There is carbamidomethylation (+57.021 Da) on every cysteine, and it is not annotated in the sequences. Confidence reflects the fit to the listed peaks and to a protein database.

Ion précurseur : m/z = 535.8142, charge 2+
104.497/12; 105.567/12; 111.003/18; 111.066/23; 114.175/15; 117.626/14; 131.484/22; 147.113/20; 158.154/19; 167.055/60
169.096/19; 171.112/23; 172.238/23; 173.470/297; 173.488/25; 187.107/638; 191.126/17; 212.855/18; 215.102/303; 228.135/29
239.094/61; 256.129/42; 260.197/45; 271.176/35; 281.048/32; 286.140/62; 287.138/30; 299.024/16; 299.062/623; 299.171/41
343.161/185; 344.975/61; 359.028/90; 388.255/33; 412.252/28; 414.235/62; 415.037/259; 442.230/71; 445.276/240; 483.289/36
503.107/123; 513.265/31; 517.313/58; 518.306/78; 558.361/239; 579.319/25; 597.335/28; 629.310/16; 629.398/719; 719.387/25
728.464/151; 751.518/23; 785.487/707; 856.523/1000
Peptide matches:
* DVAGVALGGALK | 99%
Modified residues: none
Error: +0.6 ppm
Explained intensity: 67%
Bonds covered: 9 of 11
Order not shown by the fragments: D1-V2, G9-A10
Annotated peaks: 856.523: y10 | 629.398: y7 | 785.487: y9 | 187.107: a2 | 215.102: b2 | 445.276: y5 | 558.361: y6 | 343.161: b4 | 728.464: y8 | 442.230: b5 | 414.235: a5 | 286.140: b3 | 260.197: y2 | 299.171: int. AGVA | 388.255: y4 | 513.265: b6 | 228.135: int. VAG | 171.112: int. VA | 147.113: y1

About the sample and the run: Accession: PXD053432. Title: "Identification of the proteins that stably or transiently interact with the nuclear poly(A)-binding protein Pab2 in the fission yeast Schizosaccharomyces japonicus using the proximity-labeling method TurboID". The analysed material came from Schizosaccharomyces japonicus. Conditions of this sample: material: vegetative cells; genotype: Pab2-TurboID fusion; treatment: bait: Pab2-TurboID proximity labeling; extract: streptavidin enrichment of biotinylated proteins. The peptides come from proteins digested with trypsin. Fragment spectra were generated by HCD and measured on Orbitrap Fusion.